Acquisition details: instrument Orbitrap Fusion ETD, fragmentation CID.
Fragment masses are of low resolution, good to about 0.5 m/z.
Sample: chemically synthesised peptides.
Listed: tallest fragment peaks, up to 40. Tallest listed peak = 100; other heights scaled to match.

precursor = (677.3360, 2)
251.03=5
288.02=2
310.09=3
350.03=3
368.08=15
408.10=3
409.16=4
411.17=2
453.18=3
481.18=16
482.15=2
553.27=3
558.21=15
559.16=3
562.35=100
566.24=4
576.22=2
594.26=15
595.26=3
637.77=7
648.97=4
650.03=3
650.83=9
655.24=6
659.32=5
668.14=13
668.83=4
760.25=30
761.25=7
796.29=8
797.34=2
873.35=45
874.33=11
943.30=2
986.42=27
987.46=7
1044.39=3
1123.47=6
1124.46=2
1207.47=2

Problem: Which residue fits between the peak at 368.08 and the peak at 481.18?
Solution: Gap 113.10: leucine or isoleucine (L/I), residue mass 113.08.

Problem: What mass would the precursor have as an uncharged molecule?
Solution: 1352.657 Da; that is (m/z − 1.00728) times 2.

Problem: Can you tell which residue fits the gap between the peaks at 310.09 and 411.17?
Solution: Difference 101.08, in line with threonine (T) (residue mass 101.05).

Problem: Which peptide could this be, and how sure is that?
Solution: TEHLLSDFTYK
Posterior probability: 99%

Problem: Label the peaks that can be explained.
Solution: y9 2+ at 562.35, y7 at 873.35, y6 at 760.25, y8 at 986.42, b4 at 481.18, b3 at 368.08, b5 at 594.26, y4 at 558.21, precursor-H2O 2+ at 668.14, y7 13C at 874.33, b7 at 796.29, y8 13C at 987.46, y6 13C at 761.25, y5-H2O at 655.24, y9 at 1123.47, a5 at 566.24, a4 at 453.18, b5 13C at 595.26, b3-H2O at 350.03, y4 13C at 559.16, y9-H2O 2+ at 553.27, b9 at 1044.39, y2 at 310.09, b8 at 943.30, b5-H2O at 576.22, y3 at 411.17, b10 at 1207.47, b7 13C at 797.34, y9 13C at 1124.46, b4 13C at 482.15

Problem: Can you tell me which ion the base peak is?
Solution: It is y9 2+ at m/z 562.35: the last 9 residues (HLLSDFTYK), charge 2+.